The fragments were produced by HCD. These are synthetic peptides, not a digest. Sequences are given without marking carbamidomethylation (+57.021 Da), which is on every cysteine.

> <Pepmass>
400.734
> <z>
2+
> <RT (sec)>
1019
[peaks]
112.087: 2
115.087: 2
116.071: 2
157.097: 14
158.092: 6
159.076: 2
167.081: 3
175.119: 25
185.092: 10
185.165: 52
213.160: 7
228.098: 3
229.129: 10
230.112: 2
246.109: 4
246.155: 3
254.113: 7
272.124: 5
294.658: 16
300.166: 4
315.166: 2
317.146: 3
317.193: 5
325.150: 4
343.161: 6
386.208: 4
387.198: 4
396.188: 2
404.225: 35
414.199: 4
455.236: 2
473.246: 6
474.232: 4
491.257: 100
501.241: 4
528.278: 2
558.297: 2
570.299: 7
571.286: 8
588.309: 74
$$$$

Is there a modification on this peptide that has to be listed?
No, nothing to report.

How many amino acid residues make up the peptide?
8 amino acid residues.

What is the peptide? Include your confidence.
VLPSSAAR [0.99]

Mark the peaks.
491.257 is y5; 588.309 is y6; 185.165 is a2; 404.225 is y4; 175.119 is y1; 294.658 is y6(2+); 157.097 is internal-PS-CO; 229.129 is y2-NH3; 185.092 is internal-PS; 571.286 is y6-NH3; 570.299 is y6-H2O; 213.160 is b2; 254.113 is internal-PSS-H2O; 473.246 is y5-H2O; 343.161 is internal-PSSA; 158.092 is y1-NH3; 272.124 is internal-PSS; 317.193 is y3; 300.166 is y3-NH3; 474.232 is y5-NH3; 387.198 is y4-NH3; 246.109 is internal-SSA; 414.199 is internal-PSSAA; 228.098 is internal-SSA-H2O; 246.155 is y2; 167.081 is internal-PS-H2O; 317.146 is internal-SSAA; 159.076 is internal-SA; 112.087 is imm R-NH3; 230.112 is internal-SAA

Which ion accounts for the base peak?
Ion: y5. m/z: 491.257. Corresponds to the last 5 residues (SSAAR), charge 1+.

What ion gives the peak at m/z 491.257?
m/z 491.257 is due to y5, that is, the last 5 residues (SSAAR), charge 1+.